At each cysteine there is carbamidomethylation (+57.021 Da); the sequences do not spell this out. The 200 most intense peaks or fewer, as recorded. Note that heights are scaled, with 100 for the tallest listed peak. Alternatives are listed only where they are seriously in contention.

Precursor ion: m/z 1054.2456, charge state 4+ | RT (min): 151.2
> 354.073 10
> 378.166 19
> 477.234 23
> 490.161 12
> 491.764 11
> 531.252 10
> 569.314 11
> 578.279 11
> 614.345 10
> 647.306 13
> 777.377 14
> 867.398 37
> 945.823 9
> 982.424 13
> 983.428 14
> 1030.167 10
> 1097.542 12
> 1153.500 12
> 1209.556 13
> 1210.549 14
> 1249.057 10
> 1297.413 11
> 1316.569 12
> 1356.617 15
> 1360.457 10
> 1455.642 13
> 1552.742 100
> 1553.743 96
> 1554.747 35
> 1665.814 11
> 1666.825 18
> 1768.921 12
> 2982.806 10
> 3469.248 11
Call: EALSTYGTDSQMTSLLDQMDVYVLPVFNIDGYDFTHK (prob. 60%); alternatively none of these (prob. 40%)
Precursor neutral mass: 4212.953 Da
Explained peaks: {"378.17": "int DVY", "477.23": "int DVYV", "490.16": "int DQMD", "867.40": "y_7+", "982.42": "y_8+", "983.43": "y_8+ 13C", "1153.50": "b_11+", "1209.56": "y_10+", "1210.55": "y_10+ 13C", "1356.62": "y_11+", "1552.74": "y_13+", "1553.74": "y_13+ 13C", "1554.75": "y_13+ 13C2", "1665.81": "y_14+", "1666.83": "y_14+ 13C"}

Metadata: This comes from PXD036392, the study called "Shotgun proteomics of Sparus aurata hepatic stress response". Sampled organism(s): Sparus aurata. Conditions of this sample: material: liver; trial: hypoxia; time: 48 h. The proteins had been digested by trypsin. The instrument in this experiment was Q Exactive.